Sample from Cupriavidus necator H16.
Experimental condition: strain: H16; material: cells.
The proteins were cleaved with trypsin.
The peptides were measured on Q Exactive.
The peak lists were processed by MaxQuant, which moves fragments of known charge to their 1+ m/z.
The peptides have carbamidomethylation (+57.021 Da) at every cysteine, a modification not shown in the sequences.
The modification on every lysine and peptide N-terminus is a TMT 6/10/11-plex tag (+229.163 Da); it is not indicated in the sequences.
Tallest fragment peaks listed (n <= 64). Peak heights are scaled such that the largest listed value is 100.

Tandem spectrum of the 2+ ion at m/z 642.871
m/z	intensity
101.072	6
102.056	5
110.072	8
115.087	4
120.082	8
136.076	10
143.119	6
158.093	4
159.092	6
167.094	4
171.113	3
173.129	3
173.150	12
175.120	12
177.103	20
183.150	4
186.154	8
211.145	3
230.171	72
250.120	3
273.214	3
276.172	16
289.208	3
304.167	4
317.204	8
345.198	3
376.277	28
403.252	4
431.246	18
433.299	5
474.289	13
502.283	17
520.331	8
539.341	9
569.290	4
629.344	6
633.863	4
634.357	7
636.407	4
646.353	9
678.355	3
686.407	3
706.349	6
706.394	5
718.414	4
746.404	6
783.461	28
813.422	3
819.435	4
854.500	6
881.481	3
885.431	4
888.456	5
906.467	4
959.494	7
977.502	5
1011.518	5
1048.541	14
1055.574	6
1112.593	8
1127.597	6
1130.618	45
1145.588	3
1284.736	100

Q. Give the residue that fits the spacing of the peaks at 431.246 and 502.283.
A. The gap equals 71.037 and corresponds to alanine (A), which has a residue mass of 71.037.

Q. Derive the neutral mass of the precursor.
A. Using (m/z − 1.00728) × 2, the mass is 1283.727 Da.

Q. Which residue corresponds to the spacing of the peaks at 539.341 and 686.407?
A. The gap is 147.066, which matches phenylalanine (F), residue mass 147.068.

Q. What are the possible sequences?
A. {"SNAPFYK": "confident"}

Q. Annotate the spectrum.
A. imm F 120.082 | imm Y 136.076 | cleaved tag 230.171 | a1 289.208 | b1 317.204 | y1 376.277 | a2 403.252 | b2 431.246 | a3 474.289 | b3 502.283 | y2 539.341 | precursor-H2O 2+ 633.863 | precursor-NH3 2+ 634.357 | y3 686.407 | a5 718.414 | b5 746.404 | y4 783.461 | y5 854.500 | precursor 1284.736

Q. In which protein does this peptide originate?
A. Acetyl-coenzyme A synthetase (acsA, P31638), residues 68 to 74 (other genes whose proteins hold it: 1).

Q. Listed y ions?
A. y1, y2, y3, y4 and y5.